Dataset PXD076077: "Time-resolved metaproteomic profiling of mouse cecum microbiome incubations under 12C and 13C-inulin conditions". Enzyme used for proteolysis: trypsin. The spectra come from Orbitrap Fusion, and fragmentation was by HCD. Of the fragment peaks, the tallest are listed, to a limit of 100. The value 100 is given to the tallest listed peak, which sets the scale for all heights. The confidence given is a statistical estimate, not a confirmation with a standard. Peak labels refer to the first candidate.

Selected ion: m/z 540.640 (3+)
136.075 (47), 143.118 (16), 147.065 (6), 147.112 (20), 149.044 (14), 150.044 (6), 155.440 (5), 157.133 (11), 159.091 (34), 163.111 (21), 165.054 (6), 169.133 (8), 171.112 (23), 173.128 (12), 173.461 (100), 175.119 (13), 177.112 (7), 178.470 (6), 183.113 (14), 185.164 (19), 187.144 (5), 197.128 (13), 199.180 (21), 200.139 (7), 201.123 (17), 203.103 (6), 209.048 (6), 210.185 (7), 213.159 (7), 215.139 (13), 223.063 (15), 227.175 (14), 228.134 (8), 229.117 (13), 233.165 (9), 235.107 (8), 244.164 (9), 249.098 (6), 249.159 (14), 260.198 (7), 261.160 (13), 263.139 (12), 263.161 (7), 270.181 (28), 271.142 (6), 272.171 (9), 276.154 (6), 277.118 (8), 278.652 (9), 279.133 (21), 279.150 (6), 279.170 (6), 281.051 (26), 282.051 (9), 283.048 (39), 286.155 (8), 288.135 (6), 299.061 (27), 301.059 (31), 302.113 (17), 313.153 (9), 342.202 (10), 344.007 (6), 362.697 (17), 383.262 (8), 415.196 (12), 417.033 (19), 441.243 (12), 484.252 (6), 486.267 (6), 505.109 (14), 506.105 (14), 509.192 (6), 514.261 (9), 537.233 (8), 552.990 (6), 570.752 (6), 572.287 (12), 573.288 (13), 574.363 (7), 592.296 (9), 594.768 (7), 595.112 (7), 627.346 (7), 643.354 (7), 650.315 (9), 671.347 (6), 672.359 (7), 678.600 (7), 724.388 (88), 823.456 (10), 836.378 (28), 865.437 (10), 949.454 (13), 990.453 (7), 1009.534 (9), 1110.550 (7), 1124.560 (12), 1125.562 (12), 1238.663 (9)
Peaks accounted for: y1 +R 175.119, y2 +P 272.171, y4^2+ +HF 278.652, y6 +PA 724.388, y6^2+ 362.697, y7 +V 823.456, y8 +W 1009.534, y9 +D 1124.560, b2 +IG 171.112, b3 +V 270.181, b4 +I 383.262, a2 143.118, internal ILD 342.202, internal LDW 415.196, immonium W 159.091, y9 iso1 1125.562
Top hit: IGVILDWVPAHFPR [0.99]
Mods: none
Chemical formula: C79H118N20O17
Backbone bonds with an ion: 10 of 13
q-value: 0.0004
Order taken from the database: I1-G2, P9-A10, H11-F12